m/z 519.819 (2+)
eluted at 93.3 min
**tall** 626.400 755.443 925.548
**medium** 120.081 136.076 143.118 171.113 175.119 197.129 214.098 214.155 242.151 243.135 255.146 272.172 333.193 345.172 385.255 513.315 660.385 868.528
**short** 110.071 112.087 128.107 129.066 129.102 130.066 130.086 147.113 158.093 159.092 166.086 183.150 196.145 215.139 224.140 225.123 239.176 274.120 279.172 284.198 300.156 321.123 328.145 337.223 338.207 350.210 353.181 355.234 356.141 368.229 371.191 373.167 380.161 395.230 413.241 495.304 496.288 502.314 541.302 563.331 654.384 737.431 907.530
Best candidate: IGLELQIPR (prob. 0.99)
Formula: C47H83N13O13
Calculated monoisotopic mass: 1037.6233 Da
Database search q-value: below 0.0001
Fragment matches:
  112.087 imm R-NH3
  143.118 a2
  158.093 y1-NH3
  171.113 b2
  175.119 y1
  214.155 int. LQ-CO
  215.139 int. LE-CO
  225.123 int. LE-H2O
  242.151 int. LQ
  243.135 int. LE
  255.146 y2-NH3
  272.172 y2
  284.198 b3
  300.156 int. GLE
  353.181 int. ELQ-H2O
  355.234 int. LQI
  368.229 y3-NH3
  371.191 int. ELQ
  385.255 y3
  395.230 b4-H2O
  413.241 b4
  495.304 y4-H2O
  496.288 y4-NH3
  513.315 y4
  626.400 y5
  654.384 b6
  737.431 y6-H2O
  755.443 y6
  868.528 y7
  907.530 y8-H2O
  925.548 y8

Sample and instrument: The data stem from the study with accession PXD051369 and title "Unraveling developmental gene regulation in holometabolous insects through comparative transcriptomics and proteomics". Sample origin: Bombyx mori. Cleaved with trypsin. These are HCD spectra acquired on Orbitrap Exploris 480.